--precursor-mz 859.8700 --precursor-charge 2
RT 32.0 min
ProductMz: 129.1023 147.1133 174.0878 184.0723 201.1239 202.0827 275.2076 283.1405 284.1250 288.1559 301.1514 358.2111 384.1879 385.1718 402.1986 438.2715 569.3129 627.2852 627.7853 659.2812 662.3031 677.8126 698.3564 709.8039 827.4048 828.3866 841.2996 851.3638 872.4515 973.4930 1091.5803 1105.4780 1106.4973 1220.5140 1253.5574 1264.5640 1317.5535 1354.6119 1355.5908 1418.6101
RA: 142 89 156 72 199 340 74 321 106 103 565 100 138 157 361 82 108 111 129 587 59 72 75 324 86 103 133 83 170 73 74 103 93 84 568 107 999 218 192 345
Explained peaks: 147.1133: y1 +K, 275.2076: y2 +K, 438.2715: y3 +Y, 569.3129: y4 +M, 698.3564: y5 +E, 827.4048: y6 +E, 1105.4780: y8 +M[Oxidation]M, 1220.5140: y9 +D, 1317.5535: y10 +P, 659.2812: y10++, 1418.6101: y11 +T, 709.8039: y11++, 202.0827: b2 +NS, 301.1514: b3 +V, 402.1986: b4 +T, 129.1023: y1-H2O, 1253.5574: y10-CH4SO, 627.2852: y10-CH4SO++, 1354.6119: y11-CH4SO, 184.0723: b2-H2O, 283.1405: b3-H2O, 284.1250: b3-NH3, 384.1879: b4-H2O, 385.1718: b4-NH3, 174.0878: a2, 851.3638: precursor-NH3++, 201.1239: internal VT, 288.1559: internal SVT, 627.7853: y10-CH4SO++ isotope
Proposed peptide: NSVTPDM[Oxidation]MEEMYKK
Assignment confidence: 45%
Also possible: NSVTPDMM[Oxidation]EEMYKK (prob. 45%)
Localization is not certain.
Protein: Large ribosomal subunit protein uL18 (RPL5, P46777) | Position in protein: 229-242 | Species: Homo sapiens | Neutral mass: 1717.725 Da

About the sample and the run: Material from Homo sapiens was analysed. Cleavage enzyme: trypsin. The experiment used HCD for fragmentation.